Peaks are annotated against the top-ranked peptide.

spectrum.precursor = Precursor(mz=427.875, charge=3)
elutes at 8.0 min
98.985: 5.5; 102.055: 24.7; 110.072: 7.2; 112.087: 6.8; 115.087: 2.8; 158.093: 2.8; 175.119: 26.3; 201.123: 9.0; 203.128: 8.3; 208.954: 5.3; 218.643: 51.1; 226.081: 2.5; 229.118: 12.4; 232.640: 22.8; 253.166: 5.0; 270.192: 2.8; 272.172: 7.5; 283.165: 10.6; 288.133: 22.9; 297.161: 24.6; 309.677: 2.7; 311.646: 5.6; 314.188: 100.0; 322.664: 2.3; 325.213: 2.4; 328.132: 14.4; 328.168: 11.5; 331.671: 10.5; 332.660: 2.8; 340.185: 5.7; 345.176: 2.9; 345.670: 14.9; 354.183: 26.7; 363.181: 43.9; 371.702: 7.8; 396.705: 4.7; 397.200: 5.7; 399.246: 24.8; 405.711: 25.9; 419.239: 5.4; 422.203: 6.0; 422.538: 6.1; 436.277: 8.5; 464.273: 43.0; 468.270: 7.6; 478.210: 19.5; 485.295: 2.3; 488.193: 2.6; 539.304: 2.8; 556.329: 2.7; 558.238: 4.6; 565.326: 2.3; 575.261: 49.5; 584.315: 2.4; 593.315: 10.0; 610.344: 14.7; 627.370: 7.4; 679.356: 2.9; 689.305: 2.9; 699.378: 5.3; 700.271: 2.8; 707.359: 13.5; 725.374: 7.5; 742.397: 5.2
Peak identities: 175.119: y(1) +R | 363.181: y(3) +GM | 478.210: y(4) +D | 575.261: y(5) +P | 288.133: y(5)(2+) | 689.305: y(6) +N | 270.192: b(2) +LR | 464.273: b(4) +GH | 232.640: b(4)(2+) | 593.315: b(5) +E | 297.161: b(5)(2+) | 707.359: b(6) +N | 354.183: b(6)(2+) | 158.093: y(1)-NH3 | 558.238: y(5)-NH3 | 253.166: b(2)-NH3 | 345.176: b(6)-H2O(2+) | 345.670: b(6)-NH3(2+) | 436.277: a(4) | 422.203: prec-NH3(3+) | 102.055: imm. E | 110.072: imm. H | 112.087: imm. R-NH3 | 422.538: prec-NH3(3+)+i
Proposed peptide: LRGHENPDGMR
Probability correct: 99%
Calculated mass: 1280.6044 Da
Intensity explained: 49%
Protein match: Phosphoserine phosphatase (serB, Q0RS21)
Protein's organism: Frankia alni
Observed mass: 1280.603 Da
Order taken from the database: L1-R2, G3-H4, G9-M10
Probable second peptide in the scan: LDAAGRPR, 2+, precursor 428.24. Ions: 229.118: b(2) | 272.172: y(2) | 485.295: y(4) | 556.329: y(5) | 584.315: b(6) | 627.370: y(6) | 742.397: y(7)

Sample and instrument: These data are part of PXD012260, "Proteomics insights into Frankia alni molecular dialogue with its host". Source organism: Frankia alni ACN14a. Experimental condition: strain: ACN14a. Digested with trypsin. Instrument used: Q Exactive.